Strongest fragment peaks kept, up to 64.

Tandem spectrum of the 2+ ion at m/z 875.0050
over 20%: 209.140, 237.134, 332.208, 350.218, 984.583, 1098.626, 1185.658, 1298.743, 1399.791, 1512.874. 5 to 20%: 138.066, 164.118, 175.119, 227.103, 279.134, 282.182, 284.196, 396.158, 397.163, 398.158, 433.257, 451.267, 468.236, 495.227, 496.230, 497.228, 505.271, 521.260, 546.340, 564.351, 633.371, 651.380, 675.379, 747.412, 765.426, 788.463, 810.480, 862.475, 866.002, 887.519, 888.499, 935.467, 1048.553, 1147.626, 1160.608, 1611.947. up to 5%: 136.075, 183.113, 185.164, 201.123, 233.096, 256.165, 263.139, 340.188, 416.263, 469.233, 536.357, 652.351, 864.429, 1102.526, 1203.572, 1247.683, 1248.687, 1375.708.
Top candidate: HVLTLSNPVLGIQTTR
Conf.: 99%
Modifications: none
Calculated monoisotopic mass: 1747.9945 Da
Precursor mass error: +0.6 ppm
Intensity explained: 74%
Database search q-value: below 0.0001
Source protein: Serine/threonine protein kinase (MXAN_4434, Q1D418)
Measured neutral mass: 1747.995 Da
Peaks accounted for:
y1 175.119
int(LS-H2O) 183.113
int(LS) 201.123
a2 209.140
b2 237.134
int(LGI) 284.196
b3-H2O 332.208
b3 350.218
b4-H2O 433.257
b4 451.267
y4 505.271
a5 536.357
b5-H2O 546.340
b5 564.351
b6-H2O 633.371
b6 651.380
y6 675.379
b7-H2O 747.412
b7 765.426
y7 788.463
b8 862.475
precursor-H2O^2 866.002
y9 984.583
y10 1098.626
y11 1185.658
y12 1298.743
y13 1399.791
y14 1512.874
y15 1611.947

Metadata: The analysed material came from Myxococcus xanthus DK 1622. The peptides come from proteins digested with trypsin. Spectra were acquired on Q Exactive.